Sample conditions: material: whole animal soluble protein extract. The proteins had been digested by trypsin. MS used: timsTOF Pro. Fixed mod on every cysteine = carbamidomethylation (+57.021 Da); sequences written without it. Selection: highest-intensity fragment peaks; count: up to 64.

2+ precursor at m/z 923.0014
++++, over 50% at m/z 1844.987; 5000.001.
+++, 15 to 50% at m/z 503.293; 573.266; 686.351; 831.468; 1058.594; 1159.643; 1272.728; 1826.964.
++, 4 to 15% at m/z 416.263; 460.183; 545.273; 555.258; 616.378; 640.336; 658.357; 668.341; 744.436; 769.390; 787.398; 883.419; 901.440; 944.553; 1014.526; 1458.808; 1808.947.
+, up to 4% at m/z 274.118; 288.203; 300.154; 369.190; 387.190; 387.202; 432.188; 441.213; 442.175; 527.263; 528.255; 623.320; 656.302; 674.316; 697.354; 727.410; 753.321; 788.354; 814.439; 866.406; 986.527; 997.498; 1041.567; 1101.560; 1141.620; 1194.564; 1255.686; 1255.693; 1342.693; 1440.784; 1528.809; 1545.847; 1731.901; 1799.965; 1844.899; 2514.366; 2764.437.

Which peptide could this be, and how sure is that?
IGESWITNLSQLSQLR (confident)

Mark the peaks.
288.203,y2
416.263,y3
503.293,y4
616.378,y5
744.436,y6
831.468,y7
944.553,y8
1058.594,y9
1159.643,y10
1272.728,y11
1458.808,y12
1545.847,y13
1731.901,y15
300.154,b3
387.190,b4
573.266,b5
686.351,b6
787.398,b7
901.440,b8
1014.526,b9
1101.560,b10
1342.693,b12
727.410,y6-17
814.439,y7-17
1041.567,y9-17
1255.693,y11-17
1440.784,y12-18
1528.809,y13-17
555.258,b5-18
668.341,b6-18
769.390,b7-18
997.498,b9-17
545.273,a5
658.357,a6
986.527,a9
1844.987,precursor
274.118,int(SW)
369.190,int(SWI-18)
387.202,int(SWI)
460.183,int(GESW)

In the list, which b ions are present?
b3, b4, b5, b6, b7, b8, b9, b10 and b12.

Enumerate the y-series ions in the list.
y2, y3, y4, y5, y6, y7, y8, y9, y10, y11, y12, y13 and y15.